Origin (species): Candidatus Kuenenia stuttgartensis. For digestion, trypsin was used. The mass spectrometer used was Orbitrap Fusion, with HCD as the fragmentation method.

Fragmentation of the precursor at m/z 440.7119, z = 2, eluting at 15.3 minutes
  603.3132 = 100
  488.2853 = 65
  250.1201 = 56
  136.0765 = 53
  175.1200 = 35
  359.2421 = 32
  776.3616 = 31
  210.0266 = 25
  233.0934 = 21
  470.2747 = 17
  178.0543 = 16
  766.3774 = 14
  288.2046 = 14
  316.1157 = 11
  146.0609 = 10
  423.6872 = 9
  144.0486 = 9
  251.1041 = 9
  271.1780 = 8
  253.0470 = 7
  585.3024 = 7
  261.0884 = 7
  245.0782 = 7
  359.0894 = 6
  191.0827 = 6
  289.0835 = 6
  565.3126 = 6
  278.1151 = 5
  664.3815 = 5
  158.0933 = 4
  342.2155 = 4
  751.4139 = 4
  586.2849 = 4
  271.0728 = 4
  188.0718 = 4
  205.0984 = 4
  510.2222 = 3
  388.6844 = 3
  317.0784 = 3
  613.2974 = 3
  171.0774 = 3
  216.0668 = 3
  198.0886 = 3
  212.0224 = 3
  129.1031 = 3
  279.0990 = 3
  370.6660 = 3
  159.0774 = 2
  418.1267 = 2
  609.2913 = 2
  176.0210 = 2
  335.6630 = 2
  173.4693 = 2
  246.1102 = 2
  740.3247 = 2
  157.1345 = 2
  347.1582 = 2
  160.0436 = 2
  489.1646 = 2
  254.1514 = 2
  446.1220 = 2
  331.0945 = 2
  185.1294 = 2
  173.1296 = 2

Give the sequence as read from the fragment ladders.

Precursor at m/z 440.7119 and 2+, hence neutral mass 879.409 Da.

From a start of water plus a proton (19.018), the y ions read from the C-terminal end:
y1 175.1200: +156.1022 = R
y2 288.2046: +113.0846 = L/I
y3 359.2421: +71.0375 = A
y4 488.2853: +129.0432 = E
y5 603.3132: +115.0279 = D
y6 766.3774: +163.0642 = Y
End of the y ladder to MH+: 114.04 = N

Result: NYDEAIR, 879.409 Da (calculated). Note that the steps do not separate L from I.

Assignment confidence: 99%
What each peak is:
| m/z | ion |
|---|---|
| 603.3132 | y5 |
| 488.2853 | y4 |
| 250.1201 | a2 |
| 136.0765 | imm Y |
| 175.1200 | y1 |
| 359.2421 | y3 |
| 470.2747 | y4-18 |
| 766.3774 | y6 |
| 288.2046 | y2 |
| 316.1157 | internal DEA |
| 251.1041 | internal YD-28 |
| 271.1780 | y2-17 |
| 585.3024 | y5-18 |
| 261.0884 | b2-17 |
| 245.0782 | internal DE |
| 278.1151 | b2 |
| 158.0933 | y1-17 |
| 342.2155 | y3-17 |
| 586.2849 | y5-17 |
| 279.0990 | internal YD |
| 157.1345 | internal AI-28 |
| 185.1294 | internal AI |